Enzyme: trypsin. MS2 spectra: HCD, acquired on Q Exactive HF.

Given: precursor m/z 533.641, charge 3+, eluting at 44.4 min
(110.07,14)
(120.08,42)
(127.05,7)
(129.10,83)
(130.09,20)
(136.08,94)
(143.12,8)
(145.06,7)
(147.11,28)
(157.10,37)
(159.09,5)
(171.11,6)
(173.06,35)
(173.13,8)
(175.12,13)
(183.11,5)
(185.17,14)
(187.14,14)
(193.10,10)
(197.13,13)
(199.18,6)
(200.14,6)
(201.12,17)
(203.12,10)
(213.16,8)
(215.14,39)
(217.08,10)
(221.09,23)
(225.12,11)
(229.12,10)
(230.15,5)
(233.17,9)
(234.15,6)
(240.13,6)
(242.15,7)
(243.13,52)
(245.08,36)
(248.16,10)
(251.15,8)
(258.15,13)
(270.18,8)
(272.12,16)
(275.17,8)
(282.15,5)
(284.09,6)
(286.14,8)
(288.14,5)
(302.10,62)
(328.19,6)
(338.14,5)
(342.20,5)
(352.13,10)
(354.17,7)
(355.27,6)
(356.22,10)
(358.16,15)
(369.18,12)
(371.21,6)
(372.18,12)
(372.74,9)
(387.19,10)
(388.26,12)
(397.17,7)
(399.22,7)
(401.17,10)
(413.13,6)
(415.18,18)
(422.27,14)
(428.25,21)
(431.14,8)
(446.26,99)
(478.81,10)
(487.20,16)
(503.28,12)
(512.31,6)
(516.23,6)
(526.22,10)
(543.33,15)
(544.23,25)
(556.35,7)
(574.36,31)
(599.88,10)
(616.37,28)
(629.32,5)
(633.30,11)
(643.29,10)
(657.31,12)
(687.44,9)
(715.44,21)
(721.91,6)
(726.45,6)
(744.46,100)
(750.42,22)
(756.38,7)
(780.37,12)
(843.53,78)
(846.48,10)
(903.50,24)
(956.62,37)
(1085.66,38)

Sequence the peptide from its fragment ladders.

From precursor m/z 533.641 and charge 3+, the neutral mass comes to 1597.901 Da.

Starting from water plus a proton (19.018), the y series reads from the C-terminus:
y1 147.11: +128.09 = K
y2 248.16: +101.05 = T
y4 446.26: +198.10 = tentatively P + T, order unknown
y5 574.36: +128.10 = K
y6 687.44: +113.08 = L/I
y7 744.46: +57.02 = G
y8 843.53: +99.07 = V
y9 956.62: +113.09 = L/I
y10 1085.66: +129.04 = E
Subtract the last y ion from the whole peptide (MH+): 513.25 = unidentified residues

Here is the b series, read from the N-terminus and starting from a proton (1.007):
b? 157.10: +156.09 = tentatively R, or G + V, order unknown
b? 286.14: +129.04 = E
b? 401.17: +115.03 = D
b? 643.29: +242.12 = tentatively E + L/I, or K + N, or N + Q, order unknown
b? 756.38: +113.09 = L/I

Across the two ladders, b 401.17 to the complement of y 1085.66: 113.09 = L/I

From these steps alone: [gap 156.09]EDLELVGLK[gap 198.10]TK. L = Leu or Ile.

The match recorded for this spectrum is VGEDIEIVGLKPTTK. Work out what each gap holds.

VG weighs 156.090, for the gap of 156.09.
PT weighs 198.100, for the gap of 198.10.
Total: 1597.893 Da calculated, 1597.901 Da from the precursor.

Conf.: firm
Matched peaks:
129.10 → a2
130.09 → y1-NH3
143.12 → int. GL-CO
147.11 → y1
157.10 → b2
171.11 → int. GL
185.17 → int. IV-CO
201.12 → int. DI-CO
213.16 → int. IV
215.14 → int. IE-CO
217.08 → int. ED-CO
225.12 → int. IE-H2O
229.12 → int. DI
230.15 → y2-H2O
243.13 → int. IE
245.08 → int. ED
248.16 → y2
258.15 → a3
270.18 → int. IVG
284.09 → int. GED-H2O
286.14 → b3
302.10 → int. GED
342.20 → int. EIV
356.22 → int. IEI
358.16 → int. EDI
372.74 → y7²⁺
399.22 → int. EIVG
401.17 → b4
415.18 → int. GEDI
422.27 → y8²⁺
428.25 → y4-H2O
446.26 → y4
478.81 → y9²⁺
487.20 → int. EDIE
543.33 → y10²⁺
556.35 → y5-H2O
574.36 → y5
599.88 → y11²⁺
643.29 → b6
687.44 → y6
721.91 → y13²⁺
726.45 → y7-H2O
744.46 → y7
750.42 → y14²⁺
756.38 → b7
843.53 → y8
956.62 → y9
1085.66 → y10